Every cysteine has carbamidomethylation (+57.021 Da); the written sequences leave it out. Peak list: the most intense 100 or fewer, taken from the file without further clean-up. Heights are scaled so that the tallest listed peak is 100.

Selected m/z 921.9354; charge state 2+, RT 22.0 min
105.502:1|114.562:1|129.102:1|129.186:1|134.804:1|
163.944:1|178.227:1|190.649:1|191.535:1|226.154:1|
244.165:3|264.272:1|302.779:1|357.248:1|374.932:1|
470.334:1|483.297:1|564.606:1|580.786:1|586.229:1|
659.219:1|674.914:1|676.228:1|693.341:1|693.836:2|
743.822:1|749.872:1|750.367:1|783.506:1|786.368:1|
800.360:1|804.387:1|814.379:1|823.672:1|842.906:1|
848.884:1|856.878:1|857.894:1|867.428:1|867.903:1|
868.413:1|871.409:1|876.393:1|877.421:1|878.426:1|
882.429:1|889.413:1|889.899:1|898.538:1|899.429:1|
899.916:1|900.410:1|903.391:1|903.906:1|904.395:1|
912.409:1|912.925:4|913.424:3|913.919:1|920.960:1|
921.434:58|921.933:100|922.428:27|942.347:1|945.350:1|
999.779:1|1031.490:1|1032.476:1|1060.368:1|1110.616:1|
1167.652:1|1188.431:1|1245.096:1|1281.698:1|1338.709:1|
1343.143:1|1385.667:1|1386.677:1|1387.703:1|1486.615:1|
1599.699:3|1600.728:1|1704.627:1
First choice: TGGECGNGPDDQGKILPK - 0.99
PTMs: only the fixed ones
Calculated monoisotopic mass: 1841.8578 Da
Precursor error: -0.8 ppm
Intensity explained: 66%
Bond coverage: 15 of 17
Peak identities:
y1-H2O: 129.102
y2-H2O: 226.154
y2: 244.165
y3: 357.248
y4: 470.334
b7-NH3: 659.219
b7: 676.228
b15 2+: 743.822
y14 2+: 749.872
y14 2+ isotope: 750.367
y7: 783.506
b16 2+: 800.360
y15 2+: 814.379
y16 2+: 842.906
b17 2+: 848.884
y17 2+: 871.409
y8: 898.538
p-H2O 2+: 912.925
p-H2O 2+ isotope: 913.424
p-H2O 2+ 2nd isotope: 913.919
p 2+: 921.933
p 2+ isotope: 922.428
b10: 945.350
b11: 1060.368
y10: 1110.616
y11: 1167.652
b12: 1188.431
y12: 1281.698
y13: 1338.709
b15: 1486.615
b16: 1599.699

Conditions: These are HCD spectra. Material: synthetic peptides.